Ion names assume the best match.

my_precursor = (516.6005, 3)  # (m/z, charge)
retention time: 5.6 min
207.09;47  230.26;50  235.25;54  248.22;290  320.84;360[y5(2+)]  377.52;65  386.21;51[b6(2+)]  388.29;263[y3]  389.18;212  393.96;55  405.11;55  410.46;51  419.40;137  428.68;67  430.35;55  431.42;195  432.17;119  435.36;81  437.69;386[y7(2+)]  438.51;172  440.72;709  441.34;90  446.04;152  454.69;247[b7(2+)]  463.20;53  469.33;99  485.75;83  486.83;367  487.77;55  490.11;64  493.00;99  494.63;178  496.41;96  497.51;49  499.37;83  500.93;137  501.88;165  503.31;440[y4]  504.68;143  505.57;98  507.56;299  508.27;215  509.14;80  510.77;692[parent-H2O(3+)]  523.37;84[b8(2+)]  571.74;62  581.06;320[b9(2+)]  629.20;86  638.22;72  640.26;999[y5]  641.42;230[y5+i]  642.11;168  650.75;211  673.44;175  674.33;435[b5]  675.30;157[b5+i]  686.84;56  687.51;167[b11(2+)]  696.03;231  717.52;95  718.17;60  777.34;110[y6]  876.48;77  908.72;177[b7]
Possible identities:
1. [TMT6plex]-AATSNPHHDNVR, high, 99%
Modified residues: a TMT 6/10/11-plex tag on the N-terminus
Calculated monoisotopic mass: 1546.7803 Da
Error: -0.4 ppm
Backbone bonds with an ion: 6 of 11
Termini: one end was not made by the enzyme
Residues whose order the peaks leave open: A1-N5, N10-V11

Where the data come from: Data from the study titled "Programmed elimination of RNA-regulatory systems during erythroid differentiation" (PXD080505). The study's record names Homo sapiens and Mus musculus. The digestion used trypsin. Dissociation method: CID. Fragment tolerance: 0.5 m/z.